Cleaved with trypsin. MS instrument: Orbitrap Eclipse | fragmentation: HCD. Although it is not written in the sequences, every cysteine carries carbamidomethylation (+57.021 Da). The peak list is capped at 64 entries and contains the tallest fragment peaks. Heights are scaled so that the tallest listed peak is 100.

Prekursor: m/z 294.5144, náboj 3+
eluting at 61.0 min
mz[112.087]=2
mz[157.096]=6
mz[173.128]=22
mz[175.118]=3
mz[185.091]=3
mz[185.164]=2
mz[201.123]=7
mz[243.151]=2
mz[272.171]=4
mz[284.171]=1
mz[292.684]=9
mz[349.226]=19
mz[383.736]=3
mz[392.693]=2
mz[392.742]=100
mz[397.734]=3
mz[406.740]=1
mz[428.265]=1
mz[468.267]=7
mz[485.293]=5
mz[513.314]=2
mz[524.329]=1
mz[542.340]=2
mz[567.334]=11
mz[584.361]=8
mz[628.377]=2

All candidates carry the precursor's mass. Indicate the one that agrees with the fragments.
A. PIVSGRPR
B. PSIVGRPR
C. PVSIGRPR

PSIVGRPR, listed as B.

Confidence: 0.99
Annotation:
| m/z | ion |
|---|---|
| 392.74 | y7++ |
| 173.13 | internal SI-CO |
| 349.23 | y6++ |
| 567.33 | y5-NH3+ |
| 292.68 | y5++ |
| 584.36 | y5+ |
| 201.12 | internal SI |
| 468.27 | y4-NH3+ |
| 157.10 | a2+ |
| 485.29 | y4+ |
| 272.17 | y2+ |
| 175.12 | y1+ |
| 185.09 | b2+ |
| 383.74 | y7-H2O++ |
| 243.15 | y4++ |
| 112.09 | imm(R-NH3) |
| 284.17 | y5-NH3++ |